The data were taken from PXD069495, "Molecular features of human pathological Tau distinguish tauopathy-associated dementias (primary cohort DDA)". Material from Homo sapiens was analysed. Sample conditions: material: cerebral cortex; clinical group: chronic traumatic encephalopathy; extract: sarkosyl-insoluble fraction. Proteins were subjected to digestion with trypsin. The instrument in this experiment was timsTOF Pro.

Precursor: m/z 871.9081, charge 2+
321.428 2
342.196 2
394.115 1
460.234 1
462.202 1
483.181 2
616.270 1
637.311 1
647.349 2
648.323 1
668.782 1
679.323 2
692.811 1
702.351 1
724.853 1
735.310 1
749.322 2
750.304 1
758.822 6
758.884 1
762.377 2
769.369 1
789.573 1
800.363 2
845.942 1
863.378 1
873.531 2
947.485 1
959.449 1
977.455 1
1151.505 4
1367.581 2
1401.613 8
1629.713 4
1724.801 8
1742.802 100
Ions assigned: y(5) at 647.349 | y(6) at 762.377 | y(8) at 977.455 | y(9) at 1151.505 | y(11) at 1401.613 | y(12)++ at 758.822 | y(13) at 1629.713 | b(3) at 342.196 | b(11) at 1367.581 | y(8)-H2O at 959.449 | y(12)-NH3++ at 750.304 | prec-NH3++ at 863.378 | prec at 1742.802
Peptide matches: {"ILDYSC[Propionamide]SQDRDTQK": "almost certain, 99%"}
Share of listed intensity explained: 78%
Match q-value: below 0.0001
Measured neutral mass: 1741.802 Da
Stretches of unproven order: Y4-S5, S7-Q8, R10-D11, T12-K14